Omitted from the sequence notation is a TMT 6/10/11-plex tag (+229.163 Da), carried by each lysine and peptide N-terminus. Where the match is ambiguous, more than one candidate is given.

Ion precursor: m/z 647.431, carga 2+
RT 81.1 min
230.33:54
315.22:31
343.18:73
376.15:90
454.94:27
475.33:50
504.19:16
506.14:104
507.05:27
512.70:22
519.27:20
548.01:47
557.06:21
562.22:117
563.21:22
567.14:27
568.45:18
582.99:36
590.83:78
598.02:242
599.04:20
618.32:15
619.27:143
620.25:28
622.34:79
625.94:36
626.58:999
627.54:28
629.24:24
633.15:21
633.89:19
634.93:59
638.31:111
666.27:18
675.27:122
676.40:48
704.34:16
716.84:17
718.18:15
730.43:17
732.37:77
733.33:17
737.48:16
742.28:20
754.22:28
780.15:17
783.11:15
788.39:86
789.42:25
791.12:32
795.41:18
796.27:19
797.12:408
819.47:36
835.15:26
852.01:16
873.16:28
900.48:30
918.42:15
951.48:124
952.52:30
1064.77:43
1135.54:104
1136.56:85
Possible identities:
1. LYIISVK (very strong, 99%)
Modified residues: only the fixed ones
Formula: C57[13C]8H110N10[15N]2O14
Calculated mass: 1292.8474 Da
Explained intensity: 33%
Cleavages seen: 6 of 6
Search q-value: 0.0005
Measured neutral mass: 1292.847 Da
Stretches of unproven order: none
Annotation: 315.22 a1, 343.18 b1, 376.15 y1, 475.33 y2, 506.14 b2, 507.05 b2 isotope, 562.22 y3, 563.21 y3 isotope, 619.27 b3, 620.25 b3 isotope, 638.31 parent-H2O++, 675.27 y4, 676.40 y4 isotope, 732.37 b4, 733.33 b4 isotope, 788.39 y5, 789.42 y5 isotope, 819.47 b5, 900.48 b6-H2O, 951.48 y6, 952.52 y6 isotope

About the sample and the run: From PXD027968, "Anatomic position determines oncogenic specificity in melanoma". The specimen is from Homo sapiens. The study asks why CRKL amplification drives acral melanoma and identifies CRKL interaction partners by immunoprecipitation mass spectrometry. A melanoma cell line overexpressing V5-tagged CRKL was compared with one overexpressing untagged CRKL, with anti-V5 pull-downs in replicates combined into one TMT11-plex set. Experimental condition: strain: WM3918; material: melanoma cells; genotype: CRKL overexpression; extract: anti-V5 immunoprecipitation; multiplexed groups: V5-tagged CRKL bait (6 replicates) and untagged CRKL control (5 replicates). Digestion protease: trypsin. Which instrument and fragmentation? Orbitrap Fusion Lumos and CID. Low-resolution MS/MS; allow 0.5 m/z on fragment masses.